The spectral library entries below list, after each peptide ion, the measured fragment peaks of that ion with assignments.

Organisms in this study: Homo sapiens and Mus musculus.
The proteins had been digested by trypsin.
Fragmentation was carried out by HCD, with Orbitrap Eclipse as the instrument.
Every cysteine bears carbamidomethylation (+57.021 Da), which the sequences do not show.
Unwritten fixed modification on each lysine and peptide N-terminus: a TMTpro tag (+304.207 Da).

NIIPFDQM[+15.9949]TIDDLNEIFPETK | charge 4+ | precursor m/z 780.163
645.426 [100] (b3+)
532.342 [68] (b2+)
778.463 [54] (y4+)
552.368 [34] (y2+)
419.258 [33] (b1+)
451.320 [22] (y1+)
681.410 [19] (y3+)
504.347 [16] (a2+)
389.735 [15] (y4++)
181.475 [15]
1035.564 [14]
120.081 [14] (imm(F))
925.531 [13] (y5+)
966.453 [13]
1079.537 [11]
1004.574 [10] (b6+)
199.108 [10] (int PE-CO)
227.103 [10] (int PE)
360.156 [10] (int PFD)
488.214 [9] (int PFDQ)
244.093 [9] (int DQ)
617.431 [9] (a3+)
588.405 [9]
718.287 [7]
865.405 [7]
217.133 [7] (int PF-CO)
889.547 [7] (b5+)
603.310 [6]
305.214 [6] (cleaved tag)
1079.436 [6]
274.187 [5]
587.231 [5]
1132.632 [5] (b7+)
475.320 [5]
675.436 [5]
663.400 [5] (y3-H2O+)
245.128 [5] (int PF)
732.458 [5]
380.730 [5] (y4-H2O++)
1192.623 [5]
1034.562 [5]
233.180 [5]
175.119 [4]
357.177 [4] (int LNE)
635.250 [4] (int PFDQM[+15.9949])
644.423 [4]
377.182 [4]
226.082 [4]
463.270 [4] (y5++)
718.337 [4]
344.145 [4] (int IDD)
1148.649 [3]
587.402 [3]
640.338 [3]
531.339 [3]
215.139 [3] (int TI)
509.280 [3]
388.288 [3]
760.452 [3] (y4-H2O+)
964.408 [3]
1061.425 [3]
736.296 [3] (int PFDQM[+15.9949]T)
187.144 [3] (int TI-CO)
228.134 [3] (int LN)
Posterior probability: 99%

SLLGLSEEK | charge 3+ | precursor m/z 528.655
675.436 [100] (b4+)
505.331 [55] (b2+)
451.320 [52] (y1+)
580.363 [37] (y2+)
618.415 [36] (b3+)
392.247 [28] (b1+)
796.437 [14] (y4+)
189.087 [14] (int SE-CO)
709.405 [11] (y3+)
562.352 [11] (y2-H2O+)
788.520 [10] (b5+)
305.215 [10] (cleaved tag)
477.336 [10] (a2+)
217.082 [10] (int SE)
230.170 [8]
857.541 [7] (b6-H2O+)
760.525 [7] (a5+)
590.420 [7] (a3+)
487.320 [7] (b2-H2O+)
181.476 [6]
240.134 [6] (int GLS-H2O)
691.395 [5] (y3-H2O+)
143.118 [5] (int LG-CO)
674.434 [4]
199.071 [4] (int SE-H2O)
281.680 [4] (y2-H2O++)
388.288 [4]
171.076 [4]
241.082 [3] (int EE-H2O)
364.252 [3] (a1+)
778.426 [3] (y4-H2O+)
233.180 [3]
258.145 [3] (int GLS)
226.164 [3] (y1++)
120.081 [3]
374.236 [3]
183.113 [3] (int LS-H2O)
154.050 [3]
213.087 [2]
504.328 [2]
450.318 [2]
171.113 [2] (int LG)
657.426 [2] (b4-H2O+)
875.551 [2] (b6+)
195.076 [2]
194.648 [2]
579.360 [2]
309.711 [2]
631.447 [2]
201.124 [2] (int LS)
391.244 [2]
647.441 [1] (a4+)
673.384 [1]
136.076 [1]
259.093 [1] (int EE)
323.225 [1]
338.222 [1]
766.406 [1]
617.412 [1]
366.199 [1]
459.325 [1]
168.077 [1]
337.196 [1]
175.119 [1]
Posterior probability: 99%

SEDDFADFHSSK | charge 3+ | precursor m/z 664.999
751.343 [100] (b4+)
120.081 [83] (imm(F))
625.384 [80] (y3+)
1084.475 [76] (b7+)
451.320 [41] (y1+)
538.352 [40] (y2+)
181.477 [36]
305.215 [33] (cleaved tag)
636.316 [27] (b3+)
175.119 [26]
230.170 [26]
831.489 [25]
149.607 [24]
898.411 [23] (b5+)
285.135 [20] (int FH)
1168.631 [19]
656.366 [18]
149.613 [18]
233.180 [18]
762.443 [16] (y4+)
481.241 [16]
504.311 [13]
149.602 [13]
521.289 [13] (b2+)
603.379 [13]
376.252 [13]
225.098 [12] (int HS)
1231.542 [12] (b8+)
381.725 [11] (y4++)
388.288 [11]
392.247 [11] (b1+)
618.378 [11]
257.140 [10] (int FH-CO)
149.622 [10]
1151.590 [9]
870.416 [9] (a5+)
969.448 [9] (b6+)
232.177 [9]
149.592 [9]
1203.549 [8] (a8+)
372.720 [8] (y4-H2O++)
433.273 [8]
453.246 [8]
149.617 [8]
1138.592 [8]
418.299 [7]
1133.575 [7]
661.384 [7]
149.597 [7]
669.390 [7]
1132.577 [7]
505.294 [7]
1150.587 [6]
548.373 [6]
334.140 [6] (int DFA)
268.108 [6]
442.274 [6]
149.627 [6]
1137.588 [6]
1174.655 [6]
348.257 [6]
437.251 [6]
1154.598 [5]
1156.603 [5]
Posterior probability: 99%

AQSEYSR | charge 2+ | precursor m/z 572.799
983.454 [100]
989.472 [46]
987.464 [36]
175.118 [32] (y1+)
966.431 [27]
425.214 [27] (y3+)
181.474 [27]
720.384 [23] (b4+)
136.075 [22] (imm(Y))
245.124 [16] (y2-NH3+)
504.310 [13] (b2+)
158.092 [12] (y1-NH3+)
376.251 [11] (b1+)
591.342 [11] (b3+)
972.449 [10]
970.444 [9]
408.187 [8] (y3-NH3+)
181.481 [8]
1012.449 [8]
965.443 [8]
692.389 [7] (a4+)
912.420 [7]
563.794 [7] (p-H2O++)
769.346 [7] (y6+)
641.289 [7] (y5+)
840.383 [6]
262.150 [6] (y2+)
915.428 [6]
883.446 [5] (b5+)
969.445 [5]
855.450 [5] (a5+)
554.256 [5] (y4+)
348.256 [5] (a1+)
327.129 [5] (int QSE-H2O)
702.373 [4] (b4-H2O+)
305.214 [4] (cleaved tag)
198.087 [4]
230.170 [4]
1011.451 [4]
953.442 [4]
199.071 [4]
752.318 [4] (y6-NH3+)
751.336 [3] (y6-H2O+)
251.102 [3]
407.203 [3] (y3-H2O+)
390.177 [3]
345.140 [3] (int QSE)
287.169 [3]
490.194 [3]
380.144 [3] (int SEY)
948.417 [3]
233.180 [3]
216.097 [3]
924.418 [3]
897.405 [3]
200.103 [3]
923.425 [2]
537.229 [2] (y4-NH3+)
894.392 [2]
425.194 [2]
157.108 [2] (y1-H2O+)
217.082 [2]
298.152 [2]
351.692 [2]
Posterior probability: 99%

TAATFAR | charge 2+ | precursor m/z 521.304
880.465 [100]
175.119 [55] (y1+)
886.483 [38]
649.384 [31] (b4+)
884.475 [27]
181.479 [25]
120.081 [23] (imm(F))
548.337 [21] (b3+)
863.440 [18]
158.092 [17] (y1-NH3+)
477.300 [15] (b2+)
229.129 [14] (y2-NH3+)
631.373 [13] (b4-H2O+)
328.269 [12]
305.214 [11] (cleaved tag)
376.198 [10] (y3-NH3+)
329.260 [10]
836.439 [9]
636.348 [8] (y6+)
181.472 [8]
406.262 [8] (b1+)
869.460 [7]
246.156 [6] (y2+)
809.427 [6]
605.359 [6]
565.309 [6] (y5+)
244.130 [6] (int AAT)
221.128 [6]
219.113 [5]
393.224 [5] (y3+)
796.452 [5] (b5+)
494.272 [5] (y4+)
230.170 [5]
233.180 [5]
621.390 [5] (a4+)
320.161 [5] (int ATF)
862.455 [5]
866.449 [4]
909.460 [4]
465.245 [4]
737.394 [4]
226.118 [4] (int AAT-H2O)
470.237 [4]
325.259 [4]
843.457 [4]
842.457 [4]
327.150 [4]
405.199 [4]
451.321 [4]
768.457 [4] (a5+)
157.108 [4] (y1-H2O+)
249.123 [4]
812.439 [4]
672.332 [4]
499.291 [4]
323.225 [3]
819.419 [3]
136.076 [3]
173.092 [3]
391.197 [3] (int AATF)
186.124 [3]
493.315 [3]
378.267 [3] (a1+)
204.134 [3]
Posterior probability: 99%

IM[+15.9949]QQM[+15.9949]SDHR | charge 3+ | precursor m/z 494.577
312.178 [100] (y2+)
418.299 [85] (b1+)
181.476 [83]
175.119 [38] (y1+)
390.304 [27] (a1+)
305.214 [26] (cleaved tag)
565.334 [17] (b2+)
259.685 [16]
501.336 [15] (b2-CH4SO+)
597.275 [14] (y5-CH4SO+)
514.237 [11] (y4+)
195.655 [10]
315.201 [9]
294.167 [9] (y2-H2O+)
321.210 [8]
708.306 [7]
172.137 [6]
158.092 [6] (y1-NH3+)
354.657 [6]
295.151 [6] (y2-NH3+)
833.446 [6]
417.295 [6]
120.081 [6]
661.271 [5] (y5+)
725.335 [5] (y6-CH4SO+)
240.098 [5]
322.241 [5]
283.171 [5]
350.208 [5]
819.337 [5]
157.108 [4] (y1-H2O+)
393.254 [4]
665.395 [4] (a3+)
230.170 [4]
312.164 [4]
629.395 [4] (b3-CH4SO+)
252.145 [3]
457.343 [3]
248.194 [3]
476.322 [3]
171.134 [3]
233.180 [3]
181.483 [3]
370.718 [3]
304.230 [3]
693.395 [3] (b3+)
168.159 [3]
167.081 [3]
251.171 [3]
1115.171 [3]
1002.981 [3]
446.236 [3]
630.319 [3]
840.741 [3]
743.537 [3]
427.206 [3] (y3+)
276.101 [3] (int M[+15.9949]Q)
567.300 [3]
948.082 [3]
323.225 [3]
703.582 [3]
453.246 [3]
140.082 [2]
156.076 [2]
Posterior probability: 99%